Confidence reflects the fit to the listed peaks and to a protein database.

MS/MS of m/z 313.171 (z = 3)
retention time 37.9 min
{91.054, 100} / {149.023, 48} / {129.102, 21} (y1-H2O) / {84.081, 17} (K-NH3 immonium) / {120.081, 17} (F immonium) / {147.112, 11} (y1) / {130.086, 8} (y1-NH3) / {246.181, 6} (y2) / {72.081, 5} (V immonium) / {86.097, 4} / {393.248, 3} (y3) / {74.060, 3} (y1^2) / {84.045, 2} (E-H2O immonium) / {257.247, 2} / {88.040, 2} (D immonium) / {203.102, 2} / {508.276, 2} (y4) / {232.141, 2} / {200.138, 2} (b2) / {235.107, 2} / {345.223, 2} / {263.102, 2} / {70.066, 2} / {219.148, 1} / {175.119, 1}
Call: AKTEDFVK (99%)
Formula: C42H68N10O14
Calculated monoisotopic mass: 936.4916 Da
Share of listed intensity explained: 37%
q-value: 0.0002
Precursor neutral mass: 936.491 Da
Stretches of unproven order: A1-K2, T3-E4

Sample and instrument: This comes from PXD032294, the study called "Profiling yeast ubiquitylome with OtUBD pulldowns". Sampled organism(s): Saccharomyces cerevisiae. Experimental condition: material: whole cell lysate, affinity pulldown eluate; medium: YPD; time: mid-exponential phase. Digestion: trypsin. Instrument = Q Exactive.